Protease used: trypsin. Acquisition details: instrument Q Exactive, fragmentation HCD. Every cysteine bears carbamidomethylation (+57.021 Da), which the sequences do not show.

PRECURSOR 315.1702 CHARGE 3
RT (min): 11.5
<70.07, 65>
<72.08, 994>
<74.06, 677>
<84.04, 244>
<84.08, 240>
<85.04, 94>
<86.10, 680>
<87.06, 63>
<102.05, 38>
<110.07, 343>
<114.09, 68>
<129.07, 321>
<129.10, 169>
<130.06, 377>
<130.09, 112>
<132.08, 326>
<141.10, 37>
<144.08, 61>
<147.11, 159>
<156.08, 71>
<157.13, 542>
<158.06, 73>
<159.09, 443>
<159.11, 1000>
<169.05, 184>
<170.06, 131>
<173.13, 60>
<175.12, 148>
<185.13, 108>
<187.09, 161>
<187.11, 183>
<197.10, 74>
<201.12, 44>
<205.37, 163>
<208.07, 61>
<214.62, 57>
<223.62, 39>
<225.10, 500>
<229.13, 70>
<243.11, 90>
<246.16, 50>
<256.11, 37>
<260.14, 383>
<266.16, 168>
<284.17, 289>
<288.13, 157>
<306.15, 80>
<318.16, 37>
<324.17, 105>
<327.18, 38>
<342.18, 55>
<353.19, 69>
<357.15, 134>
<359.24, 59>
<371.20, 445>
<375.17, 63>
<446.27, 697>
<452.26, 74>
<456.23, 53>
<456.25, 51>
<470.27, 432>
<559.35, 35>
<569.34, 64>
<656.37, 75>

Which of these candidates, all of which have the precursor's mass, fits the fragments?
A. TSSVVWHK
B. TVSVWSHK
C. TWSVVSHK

TWSVVSHK (C).

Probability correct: 0.99
Assigned peaks:
- 72.08: V immonium
- 74.06: y1^2
- 84.08: K-NH3 immonium
- 110.07: H immonium
- 129.10: y1-H2O
- 130.09: y1-NH3
- 147.11: y1
- 159.09: W immonium
- 260.14: a2
- 266.16: y2-H2O
- 284.17: y2
- 288.13: b2
- 306.15: int VSH-H2O
- 324.17: int VSH
- 353.19: y3-H2O
- 357.15: b3-H2O
- 371.20: y3
- 375.17: b3
- 452.26: y4-H2O
- 456.23: b4-H2O
- 470.27: y4
- 569.34: y5
- 656.37: y6